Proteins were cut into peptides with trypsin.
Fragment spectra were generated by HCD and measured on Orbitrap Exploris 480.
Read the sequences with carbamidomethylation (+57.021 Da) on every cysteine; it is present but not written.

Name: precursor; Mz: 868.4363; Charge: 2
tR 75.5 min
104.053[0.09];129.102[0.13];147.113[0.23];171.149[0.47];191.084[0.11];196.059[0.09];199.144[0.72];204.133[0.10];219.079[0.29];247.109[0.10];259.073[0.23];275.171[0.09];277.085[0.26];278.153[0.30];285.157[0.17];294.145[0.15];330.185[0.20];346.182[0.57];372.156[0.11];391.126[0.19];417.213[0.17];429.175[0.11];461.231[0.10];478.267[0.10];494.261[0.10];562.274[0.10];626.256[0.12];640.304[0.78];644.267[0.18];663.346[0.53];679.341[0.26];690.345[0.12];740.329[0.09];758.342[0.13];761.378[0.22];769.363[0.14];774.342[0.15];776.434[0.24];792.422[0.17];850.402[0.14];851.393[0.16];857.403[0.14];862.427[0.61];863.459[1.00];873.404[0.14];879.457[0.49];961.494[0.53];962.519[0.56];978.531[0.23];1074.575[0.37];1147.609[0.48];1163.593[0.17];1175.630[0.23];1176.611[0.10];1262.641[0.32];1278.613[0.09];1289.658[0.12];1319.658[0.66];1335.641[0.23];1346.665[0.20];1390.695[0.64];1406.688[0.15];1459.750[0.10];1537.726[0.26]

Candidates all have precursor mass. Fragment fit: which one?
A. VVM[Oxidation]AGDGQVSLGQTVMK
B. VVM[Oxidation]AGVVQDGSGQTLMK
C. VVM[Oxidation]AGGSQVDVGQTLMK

Candidate A. Count the b and y ions that match: 18 for A, 11 for B and 11 for C.

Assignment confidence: near certain
Labelled peaks: Imm-M (104.053); y1-H2O (129.102); y1 (147.113); a2 (171.149); internal M[Oxidation]A-CO (191.084); b2 (199.144); internal M[Oxidation]A (219.079); internal VM[Oxidation] (247.109); y2 (278.153); internal GQV (285.157); b3 (346.182); internal M[Oxidation]AGD (391.126); b4 (417.213); y4 (478.267); y6 (663.346); y15^2+ (769.363); b8 (774.342); y7 (776.434); y8 (863.459); b9 (873.404); y9 (962.519); y11 (1147.609); y12 (1262.641); y13 (1319.658); y14 (1390.695); y15 (1537.726)